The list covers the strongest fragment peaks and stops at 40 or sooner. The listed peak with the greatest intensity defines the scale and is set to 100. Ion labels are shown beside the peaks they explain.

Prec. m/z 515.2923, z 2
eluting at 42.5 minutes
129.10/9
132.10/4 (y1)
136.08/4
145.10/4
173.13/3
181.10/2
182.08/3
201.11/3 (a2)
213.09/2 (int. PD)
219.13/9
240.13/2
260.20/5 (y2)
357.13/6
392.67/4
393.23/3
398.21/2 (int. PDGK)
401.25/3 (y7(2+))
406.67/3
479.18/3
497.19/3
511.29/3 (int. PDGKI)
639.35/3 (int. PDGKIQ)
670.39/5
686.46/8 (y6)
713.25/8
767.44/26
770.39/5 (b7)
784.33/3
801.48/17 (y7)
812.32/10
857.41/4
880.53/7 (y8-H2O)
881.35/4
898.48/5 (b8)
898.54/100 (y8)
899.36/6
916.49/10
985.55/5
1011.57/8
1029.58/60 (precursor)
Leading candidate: MPDGKIQKL
Conf.: firm, 99%
Mods: none | Formula: C45H80N12O13S | Theoretical neutral mass: 1028.5689 Da | Matched intensity: 61% | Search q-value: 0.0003 | Source protein: Phenylalanine--tRNA ligase beta subunit (FARSB, Q9NSD9) | Location: 100-108

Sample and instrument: Organism of origin: Homo sapiens. Conditions of this sample: material: primary tumor tissue (rectum); clinical group: rectum adenocarcinoma; extract: HLA class I peptides (W6/32 immunoprecipitation). No digest: the peptides were measured without adding a protease. Recorded on Orbitrap Ascend.